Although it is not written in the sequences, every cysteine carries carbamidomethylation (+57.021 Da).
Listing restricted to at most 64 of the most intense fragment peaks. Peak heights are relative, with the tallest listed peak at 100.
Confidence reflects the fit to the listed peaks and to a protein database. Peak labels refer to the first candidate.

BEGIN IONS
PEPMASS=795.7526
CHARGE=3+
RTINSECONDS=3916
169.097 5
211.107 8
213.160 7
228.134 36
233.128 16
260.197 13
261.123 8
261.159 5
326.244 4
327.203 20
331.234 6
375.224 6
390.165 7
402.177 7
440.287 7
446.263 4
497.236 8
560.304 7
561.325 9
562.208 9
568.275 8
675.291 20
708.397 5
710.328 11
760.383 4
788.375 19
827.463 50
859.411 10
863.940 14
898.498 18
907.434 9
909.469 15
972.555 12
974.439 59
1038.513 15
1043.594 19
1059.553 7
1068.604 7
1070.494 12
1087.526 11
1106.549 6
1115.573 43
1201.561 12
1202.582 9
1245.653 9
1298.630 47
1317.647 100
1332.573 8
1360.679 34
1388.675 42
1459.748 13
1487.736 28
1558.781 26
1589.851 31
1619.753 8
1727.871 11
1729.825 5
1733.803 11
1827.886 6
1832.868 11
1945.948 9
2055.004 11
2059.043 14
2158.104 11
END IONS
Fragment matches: y2 at 260.197; y3 at 331.234; y4 at 446.263; y5 at 560.304; y8 at 827.463; y9 at 898.498; y11 at 1068.604; y16 at 1619.753; y17 at 1733.803; y18 at 1832.868; y19 at 1945.948; y20 at 2059.043; y21 at 2158.104; b2 at 228.134; b3 at 327.203; b4 at 440.287; b10 at 1115.573; b12 at 1317.647; b13 at 1388.675; b14 at 1487.736; b15 at 1558.781; b20 at 2055.004; b2-NH3 at 211.107; a13 at 1360.679; a14 at 1459.748; int AP at 169.097; int VL at 213.160; int VLI at 326.244; int PAVND at 497.236; int PAVNDA at 568.275
Candidates:
- VQVLIVNPVDSDAVAPAVNDAIK plus a potassium ion in place of a proton (+37.956 Da), site not determined	0.90
Neutral mass: 2384.236 Da

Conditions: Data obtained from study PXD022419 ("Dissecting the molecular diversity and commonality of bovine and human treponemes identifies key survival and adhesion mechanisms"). Conditions of this sample: organism: Treponema phagedenis; material: cell pellet. Proteins were subjected to digestion with trypsin. Run on Q Exactive.